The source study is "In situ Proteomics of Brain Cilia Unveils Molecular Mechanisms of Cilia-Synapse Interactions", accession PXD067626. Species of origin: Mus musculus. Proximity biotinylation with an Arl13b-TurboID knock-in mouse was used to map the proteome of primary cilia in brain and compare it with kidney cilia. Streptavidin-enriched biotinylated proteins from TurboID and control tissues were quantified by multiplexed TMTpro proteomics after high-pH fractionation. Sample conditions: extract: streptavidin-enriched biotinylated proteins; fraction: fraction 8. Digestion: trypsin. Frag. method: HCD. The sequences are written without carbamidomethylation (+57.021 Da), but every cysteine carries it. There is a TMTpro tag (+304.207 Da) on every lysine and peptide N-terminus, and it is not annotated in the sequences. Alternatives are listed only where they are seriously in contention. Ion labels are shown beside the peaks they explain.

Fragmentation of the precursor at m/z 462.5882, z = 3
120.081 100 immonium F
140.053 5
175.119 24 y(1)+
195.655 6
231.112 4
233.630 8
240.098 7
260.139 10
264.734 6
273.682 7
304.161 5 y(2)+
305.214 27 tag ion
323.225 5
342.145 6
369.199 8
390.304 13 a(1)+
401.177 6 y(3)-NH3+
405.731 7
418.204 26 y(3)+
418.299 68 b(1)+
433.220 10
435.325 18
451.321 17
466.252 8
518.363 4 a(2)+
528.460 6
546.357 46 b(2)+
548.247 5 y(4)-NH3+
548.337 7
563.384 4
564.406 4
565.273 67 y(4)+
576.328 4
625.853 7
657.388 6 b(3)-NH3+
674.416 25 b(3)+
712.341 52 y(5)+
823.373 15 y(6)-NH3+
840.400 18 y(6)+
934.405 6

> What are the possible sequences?
LQQFFNER
Estimated confidence: 99%

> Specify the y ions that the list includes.
y1, y2, y3, y4, y5 and y6.

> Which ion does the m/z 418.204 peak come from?
The ion at m/z 418.204 is y(3)+, corresponding to the last 3 residues (NER), charge 1+.

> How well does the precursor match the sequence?
The error is +0.3 ppm relative to the theoretical m/z of 462.5881.